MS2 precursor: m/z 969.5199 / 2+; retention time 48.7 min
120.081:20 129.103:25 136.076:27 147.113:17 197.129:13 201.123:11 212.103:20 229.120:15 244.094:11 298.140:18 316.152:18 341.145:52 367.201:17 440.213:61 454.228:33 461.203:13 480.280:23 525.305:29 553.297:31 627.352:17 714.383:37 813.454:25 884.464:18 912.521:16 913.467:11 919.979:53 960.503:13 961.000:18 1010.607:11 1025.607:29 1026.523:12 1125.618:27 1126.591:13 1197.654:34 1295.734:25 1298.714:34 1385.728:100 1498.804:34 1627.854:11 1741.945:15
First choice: VPNEISTGDLVVSFLGYK
Match confidence: near certain, 99%
Next best: n/a
Modified residues: none | Formula: C89H140N20O28 | Precursor error: +5.5 ppm | Explained intensity: 83% | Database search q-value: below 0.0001 | Protein: Outer membrane protein (Celly_0228, F0RH25) | Residues: 78-95 | Order taken from the database: G8-D9, G16-Y17
Fragment ions:
120.081 20 imm F
129.103 25 y1-H2O
136.076 27 imm Y
147.113 17 y1
197.129 13 b2
201.123 11 int. IS
212.103 20 int. PN
229.120 15 int. DL
244.094 11 int. NE
298.140 18 n/a
316.152 18 n/a
341.145 52 int. PNE
367.201 17 y3
440.213 61 b4
454.228 33 int. PNEI
461.203 13 n/a
480.280 23 y4
525.305 29 a5
553.297 31 b5
627.352 17 y5
714.383 37 y6
813.454 25 y7
884.464 18 n/a
912.521 16 y8
913.467 11 n/a
919.979 53 y17++
960.503 13 precursor-H2O++
961.000 18 precursor-NH3++
1010.607 11 n/a
1025.607 29 y9
1026.523 12 b10
1125.618 27 n/a
1126.591 13 n/a
1197.654 34 y11
1295.734 25 n/a
1298.714 34 y12
1385.728 100 y13
1498.804 34 y14
1627.854 11 y15
1741.945 15 n/a

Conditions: Species listed for the study: Cellulophaga lytica and Pseudosulfitobacter pseudonitzschiae. Experimental condition: material: cells from agar colonies; medium: RMAR agar (1.2% agar). Protein digestion was performed with trypsin. Acquired on Orbitrap Exploris 480 with HCD.